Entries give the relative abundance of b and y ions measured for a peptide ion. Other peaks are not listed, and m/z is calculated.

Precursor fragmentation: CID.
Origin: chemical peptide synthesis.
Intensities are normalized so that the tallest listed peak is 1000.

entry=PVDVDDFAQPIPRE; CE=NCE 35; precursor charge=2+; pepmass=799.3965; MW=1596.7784
#M/Z	rel. int.	annotation
304.1616	12	y2
312.1554	77	b3
401.2143	473	y3
411.2238	50	b4
479.2613	1	y8^2
514.2984	37	y4
526.2507	139	b5
594.2882	6	y10^2
611.3511	1000	y5
641.2777	126	b6
643.8224	2	y11^2
701.3359	4	y12^2
725.8699	132	b13^2
739.4097	209	y6
750.8701	3	y13^2
788.3461	29	b7
810.4468	176	y7
859.3832	113	b8
957.5153	157	y8
987.4418	445	b9
1072.5422	148	y9
1084.4945	25	b10
1187.5691	197	y10
1197.5786	404	b11
1286.6376	51	y11
1294.6313	14	b12
1401.6644	162	y12
1500.7329	6	y13
END

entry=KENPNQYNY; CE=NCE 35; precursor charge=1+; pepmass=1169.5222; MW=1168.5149
#M/Z	rel. int.	annotation
372.1878	36	b3
459.1874	12	y3
469.2405	42	b4
583.2834	166	b5
587.2460	65	y4
701.2889	52	y5
711.3420	257	b6
798.3417	1000	y6
874.4053	534	b7
912.3846	309	y7
988.4483	561	b8
1041.4272	46	y8
END

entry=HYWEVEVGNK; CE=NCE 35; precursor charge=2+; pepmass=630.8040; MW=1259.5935
#M/Z	rel. int.	annotation
261.1557	22	y2
301.1295	487	b2
318.1772	69	y3
323.1819	2	y6^2
358.1635	2	b5^2
387.7032	1	y7^2
417.2456	160	y4
422.6848	2	b6^2
472.2191	3	b7^2
480.7429	3	y8^2
487.2088	66	b3
500.7298	5	b8^2
546.2882	69	y5
557.7513	1	b9^2
562.2745	26	y9^2
616.2514	67	b4
645.3566	103	y6
715.3198	73	b5
774.3992	198	y7
844.3624	180	b6
943.4308	126	b7
960.4785	1000	y8
1000.4523	40	b8
1114.4952	34	b9
1123.5419	280	y9
END

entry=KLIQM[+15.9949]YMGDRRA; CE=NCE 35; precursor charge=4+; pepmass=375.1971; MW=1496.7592
#M/Z	rel. int.	annotation
173.0996	5	y4^3
178.1388	4	b3^2
192.1067	3	y5^3
201.6322	39	y3^2
235.7869	13	y6^3
242.1681	269	b4^2
242.1863	269	b2
246.1561	167	y2
259.1457	16	y4^2
287.6564	139	y5^2
290.1413	31	y7^3
315.6858	118	b5^2
339.1531	117	y8^3
353.1767	354	y6^2
355.2704	610	b3
381.8393	26	y9^3
402.2572	26	y3
418.2108	30	b10^3
419.5340	136	y10^3
434.7083	565	y7^2
457.2287	234	y11^3
462.7377	22	b7^2
470.2444	101	b11^3
483.3289	223	b4
508.2260	1000	y8^2
517.2841	64	y4
548.7619	8	b9^2
574.3056	4	y5
626.8125	2	b10^2
630.3643	36	b5
793.4277	5	b6
868.4094	1	y7
END

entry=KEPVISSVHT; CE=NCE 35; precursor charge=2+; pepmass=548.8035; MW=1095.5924
#M/Z	rel. int.	annotation
257.1244	61	y2
258.1448	78	b2
284.1787	1	b5^2
322.1741	3	y6^2
355.1976	7	b3
356.1928	9	y3
371.2107	25	b7^2
371.7083	25	y7^2
420.2347	170	y8^2
420.7449	170	b8^2
443.2249	56	y4
454.2660	43	b4
484.7560	39	y9^2
489.2744	359	b9^2
530.2569	262	y5
567.3501	64	b5
643.3409	132	y6
654.3821	16	b6
741.4141	12	b7
742.4094	37	y7
839.4622	1000	y8
840.4825	542	b8
968.5048	190	y9
977.5414	5	b9
END

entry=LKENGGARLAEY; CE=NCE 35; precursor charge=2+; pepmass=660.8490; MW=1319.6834
#M/Z	rel. int.	annotation
242.1863	61	b2
300.1610	105	b6^2
311.1237	9	y2
361.6952	3	y6^2
371.2289	97	b3
382.1609	26	y3
390.2060	7	y7^2
470.2722	50	b9^2
485.2718	58	b4
495.2449	18	y4
505.7907	105	b10^2
540.2595	39	y10^2
542.2933	91	b5
570.3120	928	b11^2
599.3148	44	b6
604.3069	253	y11^2
651.3461	1000	y5
670.3519	18	b7
722.3832	20	y6
779.4046	150	y7
826.4530	47	b8
836.4261	151	y8
939.5370	44	b9
950.4690	251	y9
1010.5742	96	b10
1079.5116	505	y10
1139.6167	59	b11
END

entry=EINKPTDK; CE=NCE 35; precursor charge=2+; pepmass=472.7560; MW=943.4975
#M/Z	rel. int.	annotation
147.1128	86	y1
243.1339	134	b2
243.1396	134	b4^2
262.1397	76	y2
291.6659	83	b5^2
342.1898	53	b6^2
357.1768	91	b3
363.1874	100	y3
399.7032	198	b7^2
408.2347	349	y7^2
460.2402	1000	y4
485.2718	93	b4
588.3351	366	y5
683.3723	155	b6
702.3781	482	y6
798.3992	145	b7
815.4622	35	y7
END

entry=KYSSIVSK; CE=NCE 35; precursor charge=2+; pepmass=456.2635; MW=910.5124
#M/Z	rel. int.	annotation
147.1128	64	y1
233.6185	27	b4^2
234.1448	90	y2
290.1605	12	b5^2
292.1656	81	b2
339.6947	53	b6^2
379.1976	57	b3
383.2107	58	b7^2
392.2160	116	y7^2
446.2973	67	y4
466.2296	28	b4
533.3293	62	y5
579.3137	37	b5
620.3614	442	y6
678.3821	115	b6
765.4141	167	b7
783.4247	1000	y7
END

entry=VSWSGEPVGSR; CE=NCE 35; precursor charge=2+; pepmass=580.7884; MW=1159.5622
#M/Z	rel. int.	annotation
175.1190	9	y1
187.1077	40	b2
258.1505	4	y5^2
262.1510	16	y2
319.1725	105	y3
351.1825	1	y7^2
373.1870	31	b3
418.2408	16	y4
460.2191	218	b4
487.7382	1000	y9^2
515.2936	681	y5
517.2405	48	b5
531.2542	97	y10^2
644.3362	160	y6
646.2831	189	b6
701.3577	504	y7
743.3359	9	b7
788.3897	433	y8
842.4043	71	b8
899.4258	14	b9
974.4690	130	y9
986.4578	16	b10
1061.5011	25	y10
END

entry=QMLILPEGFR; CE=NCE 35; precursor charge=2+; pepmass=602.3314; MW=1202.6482
#M/Z	rel. int.	annotation
175.1190	28	y1
260.1064	83	b2
303.1557	18	y5^2
359.6978	25	y6^2
373.1904	175	b3
379.2088	187	y3
416.2398	17	y7^2
472.7818	53	y8^2
486.2745	184	b4
508.2514	44	y4
538.3021	14	y9^2
696.4113	14	b6
718.3882	1000	y6
825.4539	19	b7
831.4723	284	y7
882.4753	6	b8
944.5564	223	y8
1029.5438	21	b9
1075.5969	7	y9
END

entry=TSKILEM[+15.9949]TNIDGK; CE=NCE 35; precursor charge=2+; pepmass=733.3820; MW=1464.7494
#M/Z	rel. int.	annotation
204.1343	2	y2
317.1819	128	b3
319.1612	176	y3
324.1716	9	y6^2
410.2177	13	b7^2
430.2660	480	b4
432.2453	81	y4
462.2106	13	y8^2
518.7526	31	y9^2
543.3501	214	b5
546.2882	130	y5
574.3050	20	b10^2
575.2946	36	y10^2
639.3421	505	y11^2
647.3359	232	y6
660.3292	97	b12^2
672.3926	349	b6
682.8582	174	y12^2
794.3713	511	y7
819.4280	84	b7
920.4758	55	b8
923.4139	518	y8
1034.5187	63	b9
1036.4979	1000	y9
1147.6028	162	b10
1149.5820	414	y10
1262.6296	534	b11
1277.6770	18	y11
1319.6511	44	b12
1364.7090	4	y12
END

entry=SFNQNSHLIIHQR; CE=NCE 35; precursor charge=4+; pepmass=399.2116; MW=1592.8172
#M/Z	rel. int.	annotation
147.4170	1	y3^3
152.0924	1	y2^2
175.1190	3	y1
185.1117	1	y4^3
220.6219	3	y3^2
235.1077	62	b2
260.5011	1	y6^3
277.1639	4	y4^2
303.1775	7	y2
306.1874	3	y7^3
335.1980	6	y8^3
349.1506	1	b3
373.2123	15	y9^3
390.2480	41	y6^2
408.1752	2	b7^2
415.8985	23	y10^3
431.2229	3	b11^3
440.2365	11	y3
453.9128	1000	y11^3
458.7774	11	y7^2
464.7172	1	b8^2
477.2092	5	b4
502.2934	7	y8^2
502.9357	58	y12^3
521.2593	2	b9^2
553.3205	9	y4
559.3149	59	y9^2
577.8013	1	b10^2
591.2521	1	b5
623.3442	7	y10^2
646.3307	1	b11^2
666.4045	3	y5
678.2842	1	b6
680.3657	2	y11^2
710.3600	1	b12^2
779.4886	1	y6
815.3431	1	b7
916.5475	1	y7
928.4272	1	b8
1041.5112	1	b9
END